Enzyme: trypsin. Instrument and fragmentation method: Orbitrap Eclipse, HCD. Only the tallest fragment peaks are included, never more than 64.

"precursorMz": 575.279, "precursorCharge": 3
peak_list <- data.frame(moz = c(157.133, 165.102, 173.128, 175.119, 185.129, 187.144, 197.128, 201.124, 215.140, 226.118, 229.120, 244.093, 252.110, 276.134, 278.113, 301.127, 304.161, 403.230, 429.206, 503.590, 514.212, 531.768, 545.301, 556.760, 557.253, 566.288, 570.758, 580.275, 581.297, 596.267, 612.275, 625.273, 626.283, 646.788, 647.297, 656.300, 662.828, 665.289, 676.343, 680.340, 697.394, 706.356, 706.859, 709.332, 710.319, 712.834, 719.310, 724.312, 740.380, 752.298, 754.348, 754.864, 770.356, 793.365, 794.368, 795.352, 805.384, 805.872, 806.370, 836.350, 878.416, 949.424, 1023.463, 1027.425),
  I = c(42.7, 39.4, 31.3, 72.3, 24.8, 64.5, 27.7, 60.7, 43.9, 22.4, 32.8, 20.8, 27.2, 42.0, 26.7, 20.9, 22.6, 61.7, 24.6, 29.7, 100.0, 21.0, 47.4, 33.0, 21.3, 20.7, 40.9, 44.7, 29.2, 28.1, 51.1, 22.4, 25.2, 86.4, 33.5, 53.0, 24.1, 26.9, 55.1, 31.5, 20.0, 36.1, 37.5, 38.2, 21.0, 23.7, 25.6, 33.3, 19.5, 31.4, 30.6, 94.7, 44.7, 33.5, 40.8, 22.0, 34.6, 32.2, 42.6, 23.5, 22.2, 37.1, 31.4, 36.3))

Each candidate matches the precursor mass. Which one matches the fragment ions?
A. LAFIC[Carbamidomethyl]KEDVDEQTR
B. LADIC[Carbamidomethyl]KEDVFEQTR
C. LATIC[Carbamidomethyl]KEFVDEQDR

B (LADIC[Carbamidomethyl]KEDVFEQTR).

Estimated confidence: 99%
Assignments:
a2+: 157.133
y1+: 175.119
b2+: 185.129
y10-H2O++: 647.297
y10++: 656.300
y5+: 680.340
y11++: 712.834
y12++: 770.356
y13++: 805.872
y13++ 13C: 806.370
y8+: 1023.463